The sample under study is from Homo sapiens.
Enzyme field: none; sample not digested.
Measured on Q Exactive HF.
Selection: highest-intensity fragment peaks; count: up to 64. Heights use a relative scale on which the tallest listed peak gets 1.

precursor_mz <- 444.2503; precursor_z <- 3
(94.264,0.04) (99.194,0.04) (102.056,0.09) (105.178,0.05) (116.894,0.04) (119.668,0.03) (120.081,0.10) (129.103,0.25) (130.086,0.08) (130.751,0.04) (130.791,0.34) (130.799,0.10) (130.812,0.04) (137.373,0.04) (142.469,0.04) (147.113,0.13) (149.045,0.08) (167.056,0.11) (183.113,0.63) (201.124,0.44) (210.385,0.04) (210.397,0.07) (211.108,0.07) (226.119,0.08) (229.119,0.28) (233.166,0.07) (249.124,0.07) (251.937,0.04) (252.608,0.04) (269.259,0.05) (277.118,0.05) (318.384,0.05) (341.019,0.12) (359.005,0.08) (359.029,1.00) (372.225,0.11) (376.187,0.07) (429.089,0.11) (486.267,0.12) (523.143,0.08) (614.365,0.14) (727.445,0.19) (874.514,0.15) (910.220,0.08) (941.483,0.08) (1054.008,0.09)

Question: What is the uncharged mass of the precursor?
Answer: 1329.729 Da, from (m/z − 1.00728) × 3.

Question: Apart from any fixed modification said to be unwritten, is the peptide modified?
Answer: No modification to report.

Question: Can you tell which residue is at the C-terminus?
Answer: Lysine, i.e. K.

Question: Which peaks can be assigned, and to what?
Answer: a1 = 102.056 | Imm-F = 120.081 | y1-H2O = 129.103 | y1-NH3 = 130.086 | y1 = 147.113 | a2 = 201.124 | b2-H2O = 211.108 | b2 = 229.119 | y3 = 372.225 | int(VEF) = 376.187 | y4 = 486.267 | y5 = 614.365 | y6 = 727.445 | y7 = 874.514

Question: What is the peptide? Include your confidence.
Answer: EVVEFLKNPQK
Reliability: 99%

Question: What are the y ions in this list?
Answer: y1, y3, y4, y5, y6 and y7.

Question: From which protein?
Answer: ATP-dependent zinc metalloprotease YME1L1 (YME1L1, Q96TA2), residues 353 to 363.

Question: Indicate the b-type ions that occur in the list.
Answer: b2.

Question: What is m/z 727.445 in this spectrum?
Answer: At m/z 727.445 the ion is y6, which denotes the last 6 residues (LKNPQK), charge 1+.